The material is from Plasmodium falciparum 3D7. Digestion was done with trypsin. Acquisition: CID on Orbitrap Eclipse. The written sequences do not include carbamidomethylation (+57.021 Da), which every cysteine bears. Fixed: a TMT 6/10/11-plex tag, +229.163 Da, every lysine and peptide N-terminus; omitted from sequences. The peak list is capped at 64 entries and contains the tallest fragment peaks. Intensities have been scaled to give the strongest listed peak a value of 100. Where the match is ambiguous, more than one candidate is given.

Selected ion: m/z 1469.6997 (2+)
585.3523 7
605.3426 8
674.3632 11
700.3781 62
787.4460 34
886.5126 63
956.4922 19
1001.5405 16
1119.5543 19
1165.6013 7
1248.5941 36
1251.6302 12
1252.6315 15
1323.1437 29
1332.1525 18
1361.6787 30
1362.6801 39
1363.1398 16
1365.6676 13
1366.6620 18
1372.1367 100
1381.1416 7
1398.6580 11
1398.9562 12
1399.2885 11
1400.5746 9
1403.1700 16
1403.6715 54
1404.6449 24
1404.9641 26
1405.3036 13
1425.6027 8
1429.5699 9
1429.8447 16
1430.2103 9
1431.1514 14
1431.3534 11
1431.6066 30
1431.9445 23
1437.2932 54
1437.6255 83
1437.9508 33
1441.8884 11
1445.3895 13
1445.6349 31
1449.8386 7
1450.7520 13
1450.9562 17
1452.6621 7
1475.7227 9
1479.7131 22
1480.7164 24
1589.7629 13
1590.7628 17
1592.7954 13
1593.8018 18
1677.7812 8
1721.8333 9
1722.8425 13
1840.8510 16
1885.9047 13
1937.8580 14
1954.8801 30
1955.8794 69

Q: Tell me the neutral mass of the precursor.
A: 2937.385 Da; that is (m/z − 1.00728) times 2.

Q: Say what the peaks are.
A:
605.34: y3 +NDK
585.35: b3 +QNI
700.38: b4 +D
956.49: b6 +QQ
1119.55: b7 +Y
1248.59: b8 +E
1361.68: b9 +I
1475.72: b10 +N
1589.76: b11 +N
1954.88: b14 +SYD
674.36: y4-H3PO4
787.45: y5-H3PO4
886.51: y6-H3PO4
1001.54: y7-H3PO4
1251.63: y9-H3PO4
1365.67: y10-H3PO4
1445.63: y10-H2O
1479.71: y11-H3PO4
1592.80: y12-H3PO4
1721.83: y13-H3PO4
1937.86: b14-NH3
1252.63: y9-H3PO4+i
1362.68: b9+i
1366.66: y10-H3PO4+i
1480.72: y11-H3PO4+i
1590.76: b11+i
1593.80: y12-H3PO4+i
1722.84: y13-H3PO4+i
1955.88: b14+i

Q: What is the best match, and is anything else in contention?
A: QNIDQQYEINNSYDVIS(+79.97)NDK
Probability: 99%

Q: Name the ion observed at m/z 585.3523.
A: m/z: 585.3523 | Ion: b3 | Description: the first 3 residues (QNI), charge 1+

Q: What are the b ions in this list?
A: b3, b4, b6, b7, b8, b9, b10, b11 and b14.

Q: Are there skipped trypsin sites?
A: None present.

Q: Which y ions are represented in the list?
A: y3.